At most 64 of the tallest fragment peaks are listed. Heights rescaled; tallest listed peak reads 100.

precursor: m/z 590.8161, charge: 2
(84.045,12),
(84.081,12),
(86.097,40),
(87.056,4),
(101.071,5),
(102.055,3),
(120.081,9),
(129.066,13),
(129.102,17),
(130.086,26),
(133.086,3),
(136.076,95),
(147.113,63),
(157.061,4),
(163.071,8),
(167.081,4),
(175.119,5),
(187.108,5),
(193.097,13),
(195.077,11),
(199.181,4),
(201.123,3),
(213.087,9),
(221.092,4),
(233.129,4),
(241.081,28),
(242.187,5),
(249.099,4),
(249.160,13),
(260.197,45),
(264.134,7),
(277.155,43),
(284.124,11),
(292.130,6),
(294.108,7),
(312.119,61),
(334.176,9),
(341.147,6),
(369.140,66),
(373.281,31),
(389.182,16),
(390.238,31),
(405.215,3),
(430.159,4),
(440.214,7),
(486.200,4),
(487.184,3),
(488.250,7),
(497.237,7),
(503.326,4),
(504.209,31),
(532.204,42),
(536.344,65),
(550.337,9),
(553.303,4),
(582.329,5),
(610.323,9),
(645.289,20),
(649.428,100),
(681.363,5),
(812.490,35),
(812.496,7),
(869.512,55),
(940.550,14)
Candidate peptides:
1. (pyro)-QEAGYLYLIK [0.99]
Elemental formula: C57H85N11O16 | Monoisotopic mass: 1179.6176 Da | Backbone bonds with an ion: 8 of 9 | Source protein: Conserved repeat domain protein (Fjoh_3952, A5FCV7) | Order not shown by the fragments: Q1-E2
Explained peaks:
- 84.045: a1
- 84.081: imm. K-NH3
- 86.097: imm. L/I
- 101.071: imm. Q
- 102.055: imm. E
- 129.066: AG internal
- 129.102: y1-H2O
- 130.086: y1-NH3
- 136.076: imm. Y
- 147.113: y1
- 193.097: GY-CO internal
- 213.087: a2
- 221.092: GY internal
- 241.081: b2
- 242.187: y2-H2O
- 249.160: YL-CO internal
- 260.197: y2
- 277.155: YL internal
- 284.124: a3
- 292.130: AGY internal
- 294.108: b3-H2O
- 312.119: b3
- 334.176: GYL internal
- 341.147: a4
- 369.140: b4
- 373.281: y3
- 390.238: LYL internal
- 405.215: AGYL internal
- 497.237: GYLY internal
- 503.326: LYLI internal
- 504.209: a5
- 532.204: b5
- 536.344: y4
- 553.303: YLYL internal
- 645.289: b6
- 649.428: y5
- 812.490: y6
- 869.512: y7
- 940.550: y8

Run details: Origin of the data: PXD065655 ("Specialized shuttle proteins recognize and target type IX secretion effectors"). The biological source of the sample is Flavobacterium johnsoniae. Experimental condition: strain: CJ1827 (streptomycin-resistant derivative of ATCC 17061); material: cell lysate; medium: Casitone Yeast Extract (CYE); extract: anti-GFP co-immunoprecipitation after DSSO cross-linking. The protease here was trypsin. Instrument: Q Exactive Plus. Fragments with a clear isotope pattern were recalculated as singly charged ions.